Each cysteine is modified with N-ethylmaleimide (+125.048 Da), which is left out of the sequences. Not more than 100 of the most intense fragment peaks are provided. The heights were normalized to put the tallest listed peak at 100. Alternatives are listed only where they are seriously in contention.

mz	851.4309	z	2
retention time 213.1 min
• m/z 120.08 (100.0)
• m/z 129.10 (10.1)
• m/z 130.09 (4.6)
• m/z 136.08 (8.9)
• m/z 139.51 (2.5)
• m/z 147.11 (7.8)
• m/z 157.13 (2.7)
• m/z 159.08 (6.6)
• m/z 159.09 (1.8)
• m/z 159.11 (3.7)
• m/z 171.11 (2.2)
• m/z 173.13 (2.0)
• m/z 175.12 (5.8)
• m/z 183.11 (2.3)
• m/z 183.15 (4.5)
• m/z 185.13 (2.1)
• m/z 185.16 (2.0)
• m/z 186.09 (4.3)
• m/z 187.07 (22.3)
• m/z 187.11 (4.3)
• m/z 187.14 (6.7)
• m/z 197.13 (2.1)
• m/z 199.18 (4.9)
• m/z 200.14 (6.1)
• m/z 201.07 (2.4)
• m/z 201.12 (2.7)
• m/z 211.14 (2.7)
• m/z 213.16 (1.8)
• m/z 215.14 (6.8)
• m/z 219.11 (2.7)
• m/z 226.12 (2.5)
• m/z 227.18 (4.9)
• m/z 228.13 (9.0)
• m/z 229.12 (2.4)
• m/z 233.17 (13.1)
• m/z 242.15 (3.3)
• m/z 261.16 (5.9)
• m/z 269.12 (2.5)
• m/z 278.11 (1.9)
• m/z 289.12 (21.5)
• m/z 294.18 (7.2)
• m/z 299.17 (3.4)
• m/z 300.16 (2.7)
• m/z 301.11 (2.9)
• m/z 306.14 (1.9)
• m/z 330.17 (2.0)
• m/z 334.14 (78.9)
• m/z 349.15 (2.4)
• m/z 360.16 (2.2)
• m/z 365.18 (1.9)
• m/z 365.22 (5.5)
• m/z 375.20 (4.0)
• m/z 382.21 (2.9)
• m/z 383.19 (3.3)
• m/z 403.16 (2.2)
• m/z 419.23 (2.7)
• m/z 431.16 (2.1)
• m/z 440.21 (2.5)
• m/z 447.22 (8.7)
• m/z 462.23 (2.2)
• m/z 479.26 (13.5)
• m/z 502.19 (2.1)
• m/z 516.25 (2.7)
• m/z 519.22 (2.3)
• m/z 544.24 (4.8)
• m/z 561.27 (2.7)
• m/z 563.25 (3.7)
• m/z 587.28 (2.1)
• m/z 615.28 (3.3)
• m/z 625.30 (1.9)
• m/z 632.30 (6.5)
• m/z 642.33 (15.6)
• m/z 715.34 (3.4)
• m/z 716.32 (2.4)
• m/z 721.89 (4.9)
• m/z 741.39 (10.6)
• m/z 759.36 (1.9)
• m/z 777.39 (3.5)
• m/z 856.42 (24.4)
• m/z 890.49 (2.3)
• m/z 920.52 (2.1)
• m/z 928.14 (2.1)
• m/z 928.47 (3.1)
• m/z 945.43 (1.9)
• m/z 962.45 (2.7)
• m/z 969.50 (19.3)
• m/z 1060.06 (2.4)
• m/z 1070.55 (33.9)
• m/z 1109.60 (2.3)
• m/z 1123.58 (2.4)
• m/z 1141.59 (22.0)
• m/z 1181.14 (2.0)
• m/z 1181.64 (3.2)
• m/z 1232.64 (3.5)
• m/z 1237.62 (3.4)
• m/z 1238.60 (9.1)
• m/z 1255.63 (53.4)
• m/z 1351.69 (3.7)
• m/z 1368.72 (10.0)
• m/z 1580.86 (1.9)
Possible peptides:
- DAFINATIDVYNAFK (confident, 99%)
Mods: none
Monoisotopic mass: 1700.8410 Da
Precursor error: +3.7 ppm
Intensity explained: 79%
Measured neutral mass: 1700.847 Da
Fragment matches:
147.11: y1
294.18: y2
365.22: y3
479.26: y4
642.33: y5
741.39: y6
856.42: y7
969.50: y8
1070.55: y9
1141.59: y10
1255.63: y11
1368.72: y12
187.07: b2
334.14: b3
447.22: b4
561.27: b5
632.30: b6
129.10: y1-H2O
130.09: y1-NH3
462.23: y4-NH3
625.30: y5-NH3
1123.58: y10-H2O
1237.62: y11-H2O
1238.60: y11-NH3
1351.69: y12-NH3
544.24: b5-NH3
615.28: b6-NH3
715.34: b7-H2O
716.32: b7-NH3
159.08: a2
306.14: a3
419.23: a4
186.09: internal NA
187.14: internal TI-CO
197.13: internal TI-H2O
200.14: internal IN-CO
201.12: internal ID-CO
215.14: internal TI
219.11: internal AF
228.13: internal IN
229.12: internal ID
233.17: internal FI-CO
261.16: internal FI
278.11: internal YN
299.17: internal INA
330.17: internal TID
349.15: internal YNA
375.20: internal FIN
120.08: imm(F)
136.08: imm(Y)

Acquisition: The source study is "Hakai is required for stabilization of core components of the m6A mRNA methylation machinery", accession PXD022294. Organism(s): Drosophila melanogaster. The protein sample was treated with trypsin for digestion. Mass spectrometer Q Exactive Plus, fragmentation HCD.